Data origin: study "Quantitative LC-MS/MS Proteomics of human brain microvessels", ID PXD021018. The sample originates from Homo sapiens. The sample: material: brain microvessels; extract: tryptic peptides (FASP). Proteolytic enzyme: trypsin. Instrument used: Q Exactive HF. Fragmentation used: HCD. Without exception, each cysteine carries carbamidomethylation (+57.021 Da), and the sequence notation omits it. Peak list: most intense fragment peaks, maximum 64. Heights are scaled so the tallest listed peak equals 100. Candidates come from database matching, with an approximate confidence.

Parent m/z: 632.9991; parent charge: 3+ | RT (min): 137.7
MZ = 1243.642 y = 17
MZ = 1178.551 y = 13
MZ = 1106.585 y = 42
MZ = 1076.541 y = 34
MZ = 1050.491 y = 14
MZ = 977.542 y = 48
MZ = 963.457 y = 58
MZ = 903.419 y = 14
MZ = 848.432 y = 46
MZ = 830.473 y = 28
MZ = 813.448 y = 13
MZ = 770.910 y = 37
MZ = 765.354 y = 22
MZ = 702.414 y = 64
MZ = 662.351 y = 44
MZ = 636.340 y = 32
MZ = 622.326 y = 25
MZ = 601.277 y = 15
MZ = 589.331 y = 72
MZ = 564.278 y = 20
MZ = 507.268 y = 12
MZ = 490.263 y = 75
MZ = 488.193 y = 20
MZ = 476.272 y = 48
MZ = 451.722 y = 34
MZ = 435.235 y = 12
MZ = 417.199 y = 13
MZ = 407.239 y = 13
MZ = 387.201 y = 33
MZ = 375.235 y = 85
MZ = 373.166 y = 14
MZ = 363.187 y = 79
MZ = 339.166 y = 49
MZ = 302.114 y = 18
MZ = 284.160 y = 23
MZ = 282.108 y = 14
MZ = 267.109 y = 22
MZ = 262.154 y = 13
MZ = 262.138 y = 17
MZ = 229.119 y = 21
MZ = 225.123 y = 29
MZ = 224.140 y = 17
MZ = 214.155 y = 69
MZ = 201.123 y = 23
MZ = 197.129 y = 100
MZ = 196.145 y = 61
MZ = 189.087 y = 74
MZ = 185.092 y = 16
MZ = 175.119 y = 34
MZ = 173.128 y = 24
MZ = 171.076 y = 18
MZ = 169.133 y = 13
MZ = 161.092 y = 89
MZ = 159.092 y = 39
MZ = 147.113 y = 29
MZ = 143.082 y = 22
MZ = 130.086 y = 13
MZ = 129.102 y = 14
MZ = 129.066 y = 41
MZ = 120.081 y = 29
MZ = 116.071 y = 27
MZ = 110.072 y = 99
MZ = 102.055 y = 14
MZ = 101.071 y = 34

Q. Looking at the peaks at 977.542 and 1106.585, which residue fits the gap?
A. The interval measures 129.043 and matches glutamate (E), residue mass 129.043.

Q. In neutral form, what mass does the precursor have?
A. Mass (neutral) 1895.975 Da, computed as (m/z − 1.00728) × 3.

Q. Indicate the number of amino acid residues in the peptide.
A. The peptide is 16 residues long.

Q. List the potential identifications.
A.
1. QIDPSLHEFQLVDLSR, 0.99

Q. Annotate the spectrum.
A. 101.071 (a1) | 102.055 (imm. E) | 110.072 (imm. H) | 120.081 (imm. F) | 173.128 (SL-CO internal) | 175.119 (y1) | 185.092 (PS internal) | 201.123 (SL internal) | 214.155 (a2) | 224.140 (b2-H2O) | 225.123 (b2-NH3) | 229.119 (ID internal) | 262.154 (y2) | 267.109 (HE internal) | 339.166 (b3-H2O) | 375.235 (y3) | 387.201 (b7-H2O 2+) | 435.235 (PSLH internal) | 451.722 (b8-H2O 2+) | 490.263 (y4) | 564.278 (PSLHE internal) | 589.331 (y5) | 622.326 (y10 2+) | 636.340 (b6-H2O) | 702.414 (y6) | 770.910 (y13 2+) | 813.448 (y7-NH3) | 830.473 (y7) | 903.419 (b8-NH3) | 977.542 (y8) | 1050.491 (b9-NH3) | 1106.585 (y9) | 1178.551 (b10-NH3) | 1243.642 (y10)

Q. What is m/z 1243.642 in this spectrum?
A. What appears at m/z 1243.642 is y10, namely the last 10 residues (HEFQLVDLSR), charge 1+.

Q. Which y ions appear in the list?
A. y1, y2, y3, y4, y5, y6, y7, y8, y9, y10 and y13.

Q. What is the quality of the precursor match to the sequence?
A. That is an error of +0.7 ppm, since the calculated m/z is 632.9987.

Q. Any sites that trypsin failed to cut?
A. It has none.